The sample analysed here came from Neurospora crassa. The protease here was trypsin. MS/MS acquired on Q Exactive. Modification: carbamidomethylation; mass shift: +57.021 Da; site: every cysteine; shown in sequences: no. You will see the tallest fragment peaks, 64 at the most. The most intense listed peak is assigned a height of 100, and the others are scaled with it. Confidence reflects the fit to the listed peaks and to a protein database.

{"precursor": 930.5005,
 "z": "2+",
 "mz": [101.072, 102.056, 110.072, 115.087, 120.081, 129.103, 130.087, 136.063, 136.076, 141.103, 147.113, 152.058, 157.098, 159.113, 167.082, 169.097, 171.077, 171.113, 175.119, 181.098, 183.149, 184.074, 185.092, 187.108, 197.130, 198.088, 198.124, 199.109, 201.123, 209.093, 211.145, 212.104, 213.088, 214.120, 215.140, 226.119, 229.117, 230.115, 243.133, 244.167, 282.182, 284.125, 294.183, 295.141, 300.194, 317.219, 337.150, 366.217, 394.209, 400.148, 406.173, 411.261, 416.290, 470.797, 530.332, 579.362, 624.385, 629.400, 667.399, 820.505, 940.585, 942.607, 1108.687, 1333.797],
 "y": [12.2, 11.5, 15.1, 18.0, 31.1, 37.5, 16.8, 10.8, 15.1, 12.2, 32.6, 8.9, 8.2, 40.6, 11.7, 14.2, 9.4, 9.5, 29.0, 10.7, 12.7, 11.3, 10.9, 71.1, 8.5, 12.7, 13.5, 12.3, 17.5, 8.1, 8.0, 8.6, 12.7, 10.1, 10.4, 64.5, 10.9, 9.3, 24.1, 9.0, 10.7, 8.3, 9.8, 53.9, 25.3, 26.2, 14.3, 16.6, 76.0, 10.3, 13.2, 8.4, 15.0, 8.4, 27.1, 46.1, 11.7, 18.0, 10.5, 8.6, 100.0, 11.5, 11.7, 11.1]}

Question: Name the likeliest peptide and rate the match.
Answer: SVLEPQS[+79.9663]VPTLVNVGLK
Certainty: confident

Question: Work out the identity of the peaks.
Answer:
ion	m/z
y1	147.113
y3	317.219
y4	416.290
y5	530.332
y6	629.400
y9	940.585
y9^2	470.797
b2	187.108
b3	300.194
y1-H2O	129.103
y1-NH3	130.087
y13-H3PO4	1333.797
y13-H3PO4^2	667.399
b2-H2O	169.097
b3-H2O	282.182
a2	159.113
internal VPTL	411.261
immonium Q	101.072
immonium E	102.056

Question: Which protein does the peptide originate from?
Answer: Thiamine thiazole synthase (NCU06110, Q1K6I4), residues 4 to 20.

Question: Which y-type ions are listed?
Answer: y1, y3, y4, y5, y6 and y9.

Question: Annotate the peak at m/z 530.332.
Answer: The signal at m/z 530.332 corresponds to y5, namely the last 5 residues (NVGLK), charge 1+.

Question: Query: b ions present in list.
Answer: b2 and b3.